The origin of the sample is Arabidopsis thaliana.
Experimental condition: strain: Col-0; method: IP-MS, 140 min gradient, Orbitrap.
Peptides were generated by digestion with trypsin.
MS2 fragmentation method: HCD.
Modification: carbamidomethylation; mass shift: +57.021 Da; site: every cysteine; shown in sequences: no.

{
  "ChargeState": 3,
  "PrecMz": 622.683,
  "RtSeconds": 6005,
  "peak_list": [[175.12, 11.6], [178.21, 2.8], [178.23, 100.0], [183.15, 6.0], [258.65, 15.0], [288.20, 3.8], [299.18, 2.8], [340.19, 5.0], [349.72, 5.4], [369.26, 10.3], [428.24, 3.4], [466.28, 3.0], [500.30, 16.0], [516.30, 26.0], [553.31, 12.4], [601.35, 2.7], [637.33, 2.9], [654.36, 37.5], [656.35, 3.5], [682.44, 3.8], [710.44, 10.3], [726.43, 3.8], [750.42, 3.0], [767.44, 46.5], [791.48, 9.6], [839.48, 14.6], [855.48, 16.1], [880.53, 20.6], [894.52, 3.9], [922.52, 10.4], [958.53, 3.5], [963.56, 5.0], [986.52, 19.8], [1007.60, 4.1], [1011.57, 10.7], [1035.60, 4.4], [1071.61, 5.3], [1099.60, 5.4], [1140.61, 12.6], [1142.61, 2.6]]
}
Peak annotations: y6 767.44; y5 654.36; b4 516.30; y7 880.53; b8 986.52; b7 855.48; b4++ 258.65; y9 1140.61; y4 553.31; y1 175.12; y8 1011.57; b8-CH4SO 922.52; b3 369.26; b7-CH4SO 791.48; b9 1099.60; a9 1071.61; internal PLE 340.19; b9-CH4SO 1035.60; b6 726.43; b7++ 428.24; y3 466.28; y6-NH3 750.42; y5-NH3 637.33; precursor-CH4SO+++ 601.35
Rank 1: RVIM[+15.9949]PLEMILTSYKR
Conf.: 0.99
Modifications: oxidation on M4
Molecular formula: C83H144N22O22S2
Calculated monoisotopic mass: 1865.0267 Da
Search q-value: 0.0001
Precursor neutral mass: 1865.027 Da
Residues the ladder does not order: R1-I3, P5-L6, Y13-K14